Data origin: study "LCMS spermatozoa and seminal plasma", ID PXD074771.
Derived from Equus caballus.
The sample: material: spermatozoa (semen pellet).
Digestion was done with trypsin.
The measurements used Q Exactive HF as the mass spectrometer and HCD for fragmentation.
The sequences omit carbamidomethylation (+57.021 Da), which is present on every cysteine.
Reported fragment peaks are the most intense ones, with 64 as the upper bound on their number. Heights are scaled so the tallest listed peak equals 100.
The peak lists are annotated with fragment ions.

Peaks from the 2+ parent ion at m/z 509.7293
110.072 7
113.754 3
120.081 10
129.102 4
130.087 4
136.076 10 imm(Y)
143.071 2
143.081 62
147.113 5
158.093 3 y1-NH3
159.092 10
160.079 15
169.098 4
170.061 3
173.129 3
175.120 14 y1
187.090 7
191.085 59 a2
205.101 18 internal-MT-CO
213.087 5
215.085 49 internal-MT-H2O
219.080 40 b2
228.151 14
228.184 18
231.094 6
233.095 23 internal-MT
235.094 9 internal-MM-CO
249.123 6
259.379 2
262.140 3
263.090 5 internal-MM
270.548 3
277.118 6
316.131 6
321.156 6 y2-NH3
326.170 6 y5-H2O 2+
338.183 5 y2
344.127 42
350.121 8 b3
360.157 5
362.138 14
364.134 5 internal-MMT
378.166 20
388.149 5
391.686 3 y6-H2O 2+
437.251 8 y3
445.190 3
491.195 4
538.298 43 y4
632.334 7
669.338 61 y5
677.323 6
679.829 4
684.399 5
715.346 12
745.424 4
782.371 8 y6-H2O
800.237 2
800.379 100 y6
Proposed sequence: SMMMTVYR, probability 99%
Formula: C42H71N11O12S3
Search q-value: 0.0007
From protein: tryptase (LOC100067932, F6UD89)
Residues: 119-126
Residues the ladder does not order: S1-M2